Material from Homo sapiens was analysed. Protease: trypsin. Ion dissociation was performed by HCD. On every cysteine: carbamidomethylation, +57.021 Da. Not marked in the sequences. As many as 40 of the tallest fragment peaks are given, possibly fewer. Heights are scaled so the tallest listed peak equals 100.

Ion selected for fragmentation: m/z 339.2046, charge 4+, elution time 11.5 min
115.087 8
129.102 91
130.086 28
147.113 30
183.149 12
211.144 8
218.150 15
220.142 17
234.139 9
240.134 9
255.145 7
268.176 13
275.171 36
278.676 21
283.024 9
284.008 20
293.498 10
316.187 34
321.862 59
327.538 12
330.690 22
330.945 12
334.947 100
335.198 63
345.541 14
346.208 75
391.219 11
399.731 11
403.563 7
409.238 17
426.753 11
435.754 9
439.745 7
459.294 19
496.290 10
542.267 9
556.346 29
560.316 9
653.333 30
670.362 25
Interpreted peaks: 147.113 is y1 +K | 218.150 is y2 +A | 275.171 is y3 +G | 346.208 is y4 +A | 459.294 is y5 +L | 556.346 is y6 +P | 278.676 is y6²⁺ | 435.754 is y9²⁺ +GEK | 409.238 is y12³⁺ +RAQ | 670.362 is b6 | 399.731 is b7²⁺ +K | 129.102 is y1-H2O | 130.086 is y1-NH3 | 426.753 is y9-H2O²⁺ | 268.176 is b2-NH3 | 234.139 is b4-NH3²⁺ | 653.333 is b6-NH3 | 391.219 is b7-NH3²⁺ | 439.745 is b8-NH3²⁺ | 496.290 is b9-NH3²⁺ | 560.316 is b11-NH3²⁺ | 334.947 is prec-NH3⁴⁺ | 183.149 is internal PL-CO | 211.144 is internal PL | 335.198 is prec-NH3⁴⁺ isotope
Matches: {"KRAQGEKPLAGAK": "99%"}
Elemental formula: C58H104N20O17 | Precursor error: +0.3 ppm | Bond coverage: 9 of 12 | Neutral mass: 1352.789 Da